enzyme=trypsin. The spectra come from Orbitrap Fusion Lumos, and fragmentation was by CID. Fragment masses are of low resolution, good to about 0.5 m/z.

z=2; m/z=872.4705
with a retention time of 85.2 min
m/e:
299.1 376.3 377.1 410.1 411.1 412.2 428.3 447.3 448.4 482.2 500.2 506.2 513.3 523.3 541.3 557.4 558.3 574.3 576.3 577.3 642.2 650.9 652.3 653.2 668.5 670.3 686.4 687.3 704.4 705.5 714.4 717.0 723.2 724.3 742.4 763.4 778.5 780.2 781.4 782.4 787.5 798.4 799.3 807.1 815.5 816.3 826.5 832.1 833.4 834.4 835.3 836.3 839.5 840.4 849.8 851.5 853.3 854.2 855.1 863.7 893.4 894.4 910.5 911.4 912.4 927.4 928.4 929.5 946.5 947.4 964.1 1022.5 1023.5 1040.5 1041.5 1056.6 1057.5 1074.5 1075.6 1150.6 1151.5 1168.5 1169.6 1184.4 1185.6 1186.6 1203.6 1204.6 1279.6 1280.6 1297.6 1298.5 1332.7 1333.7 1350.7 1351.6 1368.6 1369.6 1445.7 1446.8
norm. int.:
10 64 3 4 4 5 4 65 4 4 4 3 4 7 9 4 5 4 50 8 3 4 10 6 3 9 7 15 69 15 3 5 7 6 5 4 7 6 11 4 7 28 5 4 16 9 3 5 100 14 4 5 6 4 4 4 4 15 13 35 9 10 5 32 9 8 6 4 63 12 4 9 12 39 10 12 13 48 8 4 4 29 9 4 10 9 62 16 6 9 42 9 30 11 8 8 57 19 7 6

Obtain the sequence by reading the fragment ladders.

Precursor m/z 872.4705, charge 2+, neutral mass 1742.926 Da.

y series read C-terminus first; origin at water plus a proton (19.018):
y1 376.3: +357.3 = K(+229.16)
y2 447.3: +71.0 = A
y3 576.3: +129.0 = E
y4 704.4: +128.1 = Q
y5 833.4: +129.0 = E
y6 946.5: +113.1 = L/I
y7 1074.5: +128.0 = Q
y8 1203.6: +129.1 = E
y9 1332.7: +129.1 = E
y10 1445.7: +113.0 = L/I
Last y -> MH+ (whole peptide): 298.2 = an unresolved gap

The b ladder begins at 1.007 (a proton) and is read from the N-terminus:
b(n) 299.1: +298.1 = an unresolved gap
b(n) 412.2: +113.1 = L/I
b(n) 541.3: +129.1 = E
b(n) 670.3: +129.0 = E
b(n) 798.4: +128.1 = Q
b(n) 911.4: +113.0 = L/I
b(n) 1040.5: +129.1 = E
b(n) 1168.5: +128.0 = Q
b(n) 1297.6: +129.1 = E
b(n) 1368.6: +71.0 = A
From the final b ion to the whole peptide (MH+ minus water): 357.3 = K(+229.16)

Result: {298.1}LEEQLEQEAK[TMT6plex], incomplete where a mass is shown. Any L could be I.

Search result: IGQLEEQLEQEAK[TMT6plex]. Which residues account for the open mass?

298.1 = IGQ (calculated 298.164)
Its calculated mass is 1742.925 Da, and the precursor gives 1742.926.

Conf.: confident
Fragment matches: 376.3 = y1, 447.3 = y2, 576.3 = y3, 704.4 = y4, 833.4 = y5, 946.5 = y6, 1074.5 = y7, 1203.6 = y8, 1332.7 = y9, 1445.7 = y10, 787.5 = y11^2+, 299.1 = b3, 412.2 = b4, 541.3 = b5, 670.3 = b6, 798.4 = b7, 911.4 = b8, 1040.5 = b9, 1168.5 = b10, 1297.6 = b11, 1368.6 = b12, 558.3 = y3-18, 686.4 = y4-18, 687.3 = y4-17, 815.5 = y5-18, 1056.6 = y7-18, 1057.5 = y7-17, 1185.6 = y8-18, 523.3 = b5-18, 652.3 = b6-18, 781.4 = b7-17, 893.4 = b8-18, 894.4 = b8-17, 1022.5 = b9-18, 1023.5 = b9-17, 1150.6 = b10-18, 1279.6 = b11-18, 1280.6 = b11-17, 1350.7 = b12-18, 513.3 = a5, 863.7 = p-18^2+, 377.1 = y1 isotope, 448.4 = y2 isotope, 577.3 = y3 isotope, 705.5 = y4 isotope, 782.4 = b7-17 isotope, 799.3 = b7 isotope, 816.3 = y5-18 isotope, 834.4 = y5 isotope, 912.4 = b8 isotope, 947.4 = y6 isotope, 1041.5 = b9 isotope, 1075.6 = y7 isotope, 1169.6 = b10 isotope, 1204.6 = y8 isotope, 1298.5 = b11 isotope, 1333.7 = y9 isotope, 1369.6 = b12 isotope, 1446.8 = y10 isotope